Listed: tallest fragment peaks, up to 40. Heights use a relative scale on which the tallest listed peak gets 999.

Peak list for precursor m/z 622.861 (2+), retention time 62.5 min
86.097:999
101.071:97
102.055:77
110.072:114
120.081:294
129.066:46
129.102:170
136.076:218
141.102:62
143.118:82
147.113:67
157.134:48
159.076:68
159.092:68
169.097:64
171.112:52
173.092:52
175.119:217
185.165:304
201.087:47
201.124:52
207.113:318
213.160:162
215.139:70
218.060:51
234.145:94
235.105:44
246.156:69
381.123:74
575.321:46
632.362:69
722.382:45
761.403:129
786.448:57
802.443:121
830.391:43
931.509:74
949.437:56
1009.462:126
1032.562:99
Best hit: VLTGIEGDLISK [secure, 99%]
Calculated mass: 1243.7024 Da
Protein's organism: Phaeocystis antarctica
Precursor neutral mass: 1243.707 Da
Specificity: one end was not made by the enzyme
Ions assigned: 86.097 -> immonium L/I, 102.055 -> immonium E, 129.102 -> y1-H2O, 143.118 -> int GI-CO, 147.113 -> y1, 159.076 -> int TG, 171.112 -> int GI, 185.165 -> a2, 201.124 -> int IS, 213.160 -> b2, 215.139 -> int LT, 234.145 -> y2, 632.362 -> y6, 761.403 -> y7, 931.509 -> y9, 1032.562 -> y10

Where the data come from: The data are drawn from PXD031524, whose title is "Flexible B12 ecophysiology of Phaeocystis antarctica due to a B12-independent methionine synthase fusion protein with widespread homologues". Organism of origin: Phaeocystis antarctica. The study examines how the Antarctic haptophyte Phaeocystis antarctica responds to a matrix of iron and vitamin B12 conditions, testing whether it requires B12. Cultures were analysed by label-free shotgun proteomics with proteogenomics, which detected a B12-independent methionine synthase fusion protein (MetE-fusion). Enzymatic digestion was performed using trypsin. Run on Q Exactive.